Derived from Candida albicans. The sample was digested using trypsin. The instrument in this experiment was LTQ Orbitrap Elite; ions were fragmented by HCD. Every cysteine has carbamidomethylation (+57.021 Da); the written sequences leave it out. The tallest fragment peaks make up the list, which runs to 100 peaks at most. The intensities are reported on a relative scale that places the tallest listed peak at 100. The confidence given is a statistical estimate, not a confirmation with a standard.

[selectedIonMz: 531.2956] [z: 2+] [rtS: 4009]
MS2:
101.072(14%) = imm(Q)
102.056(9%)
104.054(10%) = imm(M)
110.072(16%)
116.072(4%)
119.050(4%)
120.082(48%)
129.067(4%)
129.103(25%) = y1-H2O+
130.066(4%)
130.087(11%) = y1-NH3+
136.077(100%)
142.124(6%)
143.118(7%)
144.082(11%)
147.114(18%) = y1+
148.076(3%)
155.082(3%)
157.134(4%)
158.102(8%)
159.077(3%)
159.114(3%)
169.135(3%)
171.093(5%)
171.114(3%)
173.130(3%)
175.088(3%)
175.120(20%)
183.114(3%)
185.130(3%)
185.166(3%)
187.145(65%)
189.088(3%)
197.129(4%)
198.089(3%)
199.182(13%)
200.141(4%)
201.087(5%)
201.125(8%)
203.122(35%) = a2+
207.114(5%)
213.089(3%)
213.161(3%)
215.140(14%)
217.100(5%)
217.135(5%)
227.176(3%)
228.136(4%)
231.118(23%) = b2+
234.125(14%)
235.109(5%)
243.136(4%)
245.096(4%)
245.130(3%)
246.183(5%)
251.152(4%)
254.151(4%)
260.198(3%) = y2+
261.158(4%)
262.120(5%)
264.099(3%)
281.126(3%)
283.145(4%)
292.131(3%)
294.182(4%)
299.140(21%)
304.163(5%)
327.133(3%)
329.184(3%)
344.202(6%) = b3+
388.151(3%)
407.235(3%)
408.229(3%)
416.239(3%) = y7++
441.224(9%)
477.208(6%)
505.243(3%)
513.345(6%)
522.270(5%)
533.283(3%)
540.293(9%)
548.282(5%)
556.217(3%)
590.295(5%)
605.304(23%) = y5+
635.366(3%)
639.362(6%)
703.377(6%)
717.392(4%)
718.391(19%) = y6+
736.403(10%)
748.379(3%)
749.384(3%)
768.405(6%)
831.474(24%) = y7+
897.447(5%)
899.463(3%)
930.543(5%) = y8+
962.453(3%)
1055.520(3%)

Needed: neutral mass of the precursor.
1060.577 Da, which is the difference m/z − 1.00728 multiplied by 2.

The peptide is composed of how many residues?
A total of 9 residues.

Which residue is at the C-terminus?
Lysine [K].

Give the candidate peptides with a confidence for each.
MVILQGCLK (fairly confident, 90%)
Likely also present: TINFGGTEEVVHER (3+, m/z 529.93): y1+ 175.120, b2+ 215.140, y2+ 304.163, b3+ 329.184, y3+ 441.224, b6+ 590.295, y6+ 768.405, y7+ 897.447